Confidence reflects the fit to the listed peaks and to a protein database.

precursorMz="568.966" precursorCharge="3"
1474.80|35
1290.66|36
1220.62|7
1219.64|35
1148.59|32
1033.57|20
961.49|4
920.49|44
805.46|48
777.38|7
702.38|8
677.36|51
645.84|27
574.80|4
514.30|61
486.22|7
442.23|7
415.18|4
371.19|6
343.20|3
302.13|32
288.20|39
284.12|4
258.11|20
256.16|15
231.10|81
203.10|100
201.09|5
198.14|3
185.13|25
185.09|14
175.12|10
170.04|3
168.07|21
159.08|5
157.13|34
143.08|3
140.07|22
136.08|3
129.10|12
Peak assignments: {"y1+ +R": 175.12, "y2+ +L": 288.20, "y4+ +PE": 514.30, "y5+ +Y": 677.36, "y6+ +K": 805.46, "y7+ +D": 920.49, "y8+ +L": 1033.57, "y9+ +D": 1148.59, "y9++": 574.80, "y10+ +A": 1219.64, "y11+ +A": 1290.66, "y11++": 645.84, "y12++ +I": 702.38, "y13+ +A": 1474.80, "b2+ +TE": 231.10, "b3+ +A": 302.13, "b3-H2O+": 284.12, "a2+": 203.10, "internal-AA": 143.08, "internal-AI-CO": 157.13, "internal-AI": 185.13, "internal-EA": 201.09, "internal-AIA": 256.16, "internal-AAD": 258.11, "internal-IAAD": 371.19, "internal-ADLD": 415.18, "Imm-Y": 136.08}
Interpretation: TEAIAADLDKYPELR, high, 99%
Modifications: none
Formula: C75H121N19O26
Matched intensity: 87%
Bond coverage: 12 of 14
From protein: BSD domain-containing protein (SMACR_06329, A0A8S8ZWI4)
Observed mass: 1703.876 Da
Order not fixed by the main ion series: T1-E2, P12-E13

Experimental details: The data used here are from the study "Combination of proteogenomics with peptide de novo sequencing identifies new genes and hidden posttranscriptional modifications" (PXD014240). The sample derives from Sordaria macrospora. The sample: strain: R19027 (wild type); genotype: wild type; genome: PRJNA391581; material: mycelium; time: 7 days; medium: BMM liquid medium; method: trypsin digestion, pH 8. Peptides were generated by digestion with trypsin.